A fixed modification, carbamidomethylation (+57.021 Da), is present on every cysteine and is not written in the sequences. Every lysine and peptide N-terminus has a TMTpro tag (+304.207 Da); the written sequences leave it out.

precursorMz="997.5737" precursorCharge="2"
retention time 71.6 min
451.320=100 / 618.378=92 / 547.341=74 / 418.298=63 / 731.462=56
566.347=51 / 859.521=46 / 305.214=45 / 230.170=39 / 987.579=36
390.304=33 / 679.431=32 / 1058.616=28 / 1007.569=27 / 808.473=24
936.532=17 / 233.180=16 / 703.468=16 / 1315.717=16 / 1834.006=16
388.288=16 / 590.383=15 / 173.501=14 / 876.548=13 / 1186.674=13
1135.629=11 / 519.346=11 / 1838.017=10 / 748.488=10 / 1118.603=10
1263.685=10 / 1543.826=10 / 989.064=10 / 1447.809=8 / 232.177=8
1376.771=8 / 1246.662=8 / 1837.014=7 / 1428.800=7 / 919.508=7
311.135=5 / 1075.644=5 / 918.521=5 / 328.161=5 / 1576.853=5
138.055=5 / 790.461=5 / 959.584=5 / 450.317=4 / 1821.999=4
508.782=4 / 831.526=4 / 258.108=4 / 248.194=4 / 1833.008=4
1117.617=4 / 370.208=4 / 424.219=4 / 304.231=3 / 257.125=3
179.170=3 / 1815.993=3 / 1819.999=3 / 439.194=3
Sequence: LEALQQAQEIDK, 99%
Modifications: only the fixed ones
Molecular formula: C75[13C]14H150N18[15N]4O28
Explained intensity: 82%
Cleavages seen: 11 of 11
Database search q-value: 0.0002
Residues the ladder does not order: none
Marked peaks: 451.320 (y1), 618.378 (b3), 547.341 (b2), 418.298 (b1), 731.462 (b4), 566.347 (y2), 859.521 (b5), 305.214 (cleaved tag), 987.579 (b6), 390.304 (a1), 679.431 (y3), 1058.616 (b7), 1007.569 (y6), 808.473 (y4), 936.532 (y5), 703.468 (a4), 1315.717 (b9), 590.383 (a3), 1186.674 (b8), 1135.629 (y7), 519.346 (a2), 1118.603 (y7-NH3), 1263.685 (y8), 1543.826 (b11), 989.064 (parent-NH3++), 1447.809 (y10), 1376.771 (y9), 1246.662 (y8-NH3), 1428.800 (b10), 919.508 (y5-NH3), 918.521 (y5-H2O), 328.161 (internal QQA), 1576.853 (y11), 790.461 (y4-H2O), 959.584 (a6), 831.526 (a5), 258.108 (internal QE), 1117.617 (y7-H2O), 370.208 (internal LQQ), 257.125 (internal QQ)

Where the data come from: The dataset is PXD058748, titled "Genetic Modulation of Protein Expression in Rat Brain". The material is from Rattus norvegicus. Whole brain lysed in urea, Lys-C and trypsin digestion, 11-plex or 16-plex TMT labelling, offline basic reversed-phase fractionation, acidic LC-MS/MS on Orbitrap Fusion. Digestion of the proteins employed trypsin. Precursors were fragmented using HCD; instrument: Orbitrap Fusion.